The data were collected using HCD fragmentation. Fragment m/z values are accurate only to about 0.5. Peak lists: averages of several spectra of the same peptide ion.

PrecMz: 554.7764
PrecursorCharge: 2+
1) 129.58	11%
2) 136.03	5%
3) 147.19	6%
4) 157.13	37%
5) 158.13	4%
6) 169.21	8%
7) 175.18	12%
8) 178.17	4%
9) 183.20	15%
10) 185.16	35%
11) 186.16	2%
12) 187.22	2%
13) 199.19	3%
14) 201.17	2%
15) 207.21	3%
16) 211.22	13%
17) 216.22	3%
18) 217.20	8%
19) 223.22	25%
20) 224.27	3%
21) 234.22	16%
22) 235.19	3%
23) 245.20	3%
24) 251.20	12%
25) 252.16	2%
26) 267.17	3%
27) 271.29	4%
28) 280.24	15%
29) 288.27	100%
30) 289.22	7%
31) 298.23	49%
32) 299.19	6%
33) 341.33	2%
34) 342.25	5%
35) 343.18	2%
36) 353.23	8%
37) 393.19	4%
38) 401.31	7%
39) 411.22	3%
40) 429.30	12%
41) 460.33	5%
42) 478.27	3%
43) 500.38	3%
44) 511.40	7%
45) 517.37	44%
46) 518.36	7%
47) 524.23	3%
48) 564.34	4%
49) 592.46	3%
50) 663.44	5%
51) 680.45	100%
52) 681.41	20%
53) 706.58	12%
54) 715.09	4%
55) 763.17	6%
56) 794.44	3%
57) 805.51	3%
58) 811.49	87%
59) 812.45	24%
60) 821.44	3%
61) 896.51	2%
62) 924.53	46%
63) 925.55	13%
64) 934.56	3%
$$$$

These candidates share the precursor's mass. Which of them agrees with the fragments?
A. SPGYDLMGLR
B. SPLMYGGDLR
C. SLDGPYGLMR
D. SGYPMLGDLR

The peptide is SPLMYGGDLR (B).

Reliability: high, 99%
Peak annotations:
288.27 y(2)
680.45 y(6)
811.49 y(7)
298.23 b(3)
924.53 y(8)
517.37 y(5)
157.13 a(2)
185.16 b(2)
812.45 y(7) isotope
681.41 y(6) isotope
280.24 b(3)-H2O
925.55 y(8) isotope
175.18 y(1)
706.58 b(7)
429.30 b(4)
401.31 a(4)
511.40 y(9)++
518.36 y(5) isotope
460.33 y(4)
663.44 y(6)-NH3
271.29 y(2)-NH3
564.34 a(5)
592.46 b(5)
934.56 b(9)
411.22 b(4)-H2O
500.38 y(5)-NH3
821.44 b(8)
794.44 y(7)-NH3